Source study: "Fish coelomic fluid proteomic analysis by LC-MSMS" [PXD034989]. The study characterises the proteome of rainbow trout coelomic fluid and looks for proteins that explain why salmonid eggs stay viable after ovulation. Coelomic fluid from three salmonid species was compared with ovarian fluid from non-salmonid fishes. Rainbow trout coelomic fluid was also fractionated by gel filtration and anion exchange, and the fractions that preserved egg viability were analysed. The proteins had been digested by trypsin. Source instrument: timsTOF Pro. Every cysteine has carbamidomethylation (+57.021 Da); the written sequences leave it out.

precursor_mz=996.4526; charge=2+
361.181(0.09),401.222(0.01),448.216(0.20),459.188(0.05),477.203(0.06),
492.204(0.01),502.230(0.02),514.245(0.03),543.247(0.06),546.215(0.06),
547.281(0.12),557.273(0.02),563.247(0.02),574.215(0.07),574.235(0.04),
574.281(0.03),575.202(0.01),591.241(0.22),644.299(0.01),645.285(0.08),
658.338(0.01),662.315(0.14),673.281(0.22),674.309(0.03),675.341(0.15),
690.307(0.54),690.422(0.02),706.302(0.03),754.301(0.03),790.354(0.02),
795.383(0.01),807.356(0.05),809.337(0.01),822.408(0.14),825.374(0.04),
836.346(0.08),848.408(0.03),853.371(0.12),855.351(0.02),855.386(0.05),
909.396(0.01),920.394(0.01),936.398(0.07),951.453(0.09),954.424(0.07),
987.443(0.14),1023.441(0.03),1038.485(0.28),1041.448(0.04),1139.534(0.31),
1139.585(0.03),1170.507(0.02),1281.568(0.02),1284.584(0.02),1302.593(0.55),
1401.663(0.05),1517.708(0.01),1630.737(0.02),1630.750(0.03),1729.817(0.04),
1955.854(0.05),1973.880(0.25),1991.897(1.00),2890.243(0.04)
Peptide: FDVDNVYTSEFQVSGER - 0.99
Modified residues: none
Elemental formula: C87H126N22O32
Mass error: -0.1 ppm
Share of listed intensity explained: 82%
Bond coverage: 13 of 16
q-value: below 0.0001
Protein: Antithrombin-III (serpinc1, A0A8D0D527)
Precursor neutral mass: 1990.891 Da
Annotation: precursor 1991.897 | y11 1302.593 | b6 690.307 | y10 1139.534 | y9 1038.485 | b5 591.241 | b6-NH3 673.281 | y4 448.216 | y6 675.341 | y7 822.408 | precursor-H2O++ 987.443 | a6 662.315 | y5 547.281 | b7 853.371 | y3 361.181 | y8 951.453 | b7-NH3 836.346 | b8 954.424 | b8-H2O 936.398 | b5-NH3 574.215 | b4 477.203 | y14-NH3++ 807.356 | y12 1401.663 | b4-H2O 459.188 | y15 1729.817 | b9 1041.448 | a7 825.374 | b9-H2O 1023.441 | y11-H2O 1284.584 | a5 563.247 | y14 1630.737 | b10 1170.507